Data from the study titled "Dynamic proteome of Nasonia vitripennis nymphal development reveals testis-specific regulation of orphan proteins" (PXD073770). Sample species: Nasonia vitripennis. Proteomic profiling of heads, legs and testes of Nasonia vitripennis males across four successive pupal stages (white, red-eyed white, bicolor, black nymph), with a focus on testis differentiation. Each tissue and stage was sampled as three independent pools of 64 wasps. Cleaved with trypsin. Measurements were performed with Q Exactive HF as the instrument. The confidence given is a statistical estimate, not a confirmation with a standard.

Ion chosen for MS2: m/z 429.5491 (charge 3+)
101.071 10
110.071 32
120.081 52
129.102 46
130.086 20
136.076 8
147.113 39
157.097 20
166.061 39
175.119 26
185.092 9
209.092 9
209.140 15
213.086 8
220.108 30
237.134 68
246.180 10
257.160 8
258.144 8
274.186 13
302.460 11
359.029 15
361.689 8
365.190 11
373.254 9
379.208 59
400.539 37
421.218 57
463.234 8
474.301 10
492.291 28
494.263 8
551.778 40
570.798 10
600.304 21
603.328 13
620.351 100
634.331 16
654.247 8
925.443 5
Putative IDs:
1. SPDQARDELQK (90%)
PTMs: none; Molecular formula: C52H87N17O21; Calculated monoisotopic mass: 1285.6262 Da; Precursor error: -0.6 ppm; Bond coverage: 4 of 10; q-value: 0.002; Protein match: Glucose-6-phosphate isomerase (100115189, A0A7M6UW58); Residues: 444-454; Protein's organism: Nasonia vitripennis
Peak identities:
101.071 10 imm(Q)
110.071 32 unassigned
120.081 52 unassigned
129.102 46 y1-H2O
130.086 20 y1-NH3
136.076 8 unassigned
147.113 39 y1
157.097 20 a2
166.061 39 unassigned
175.119 26 unassigned
185.092 9 b2
209.092 9 unassigned
209.140 15 unassigned
213.086 8 unassigned
220.108 30 unassigned
237.134 68 unassigned
246.180 10 unassigned
257.160 8 y2-H2O
258.144 8 y2-NH3
274.186 13 unassigned
302.460 11 unassigned
359.029 15 unassigned
361.689 8 unassigned
365.190 11 unassigned
373.254 9 unassigned
379.208 59 unassigned
400.539 37 y10(3+)
421.218 57 unassigned
463.234 8 unassigned
474.301 10 unassigned
492.291 28 unassigned
494.263 8 y8(2+)
551.778 40 y9(2+)
570.798 10 unassigned
600.304 21 y10(2+)
603.328 13 unassigned
620.351 100 unassigned
634.331 16 unassigned
654.247 8 unassigned
925.443 5 unassigned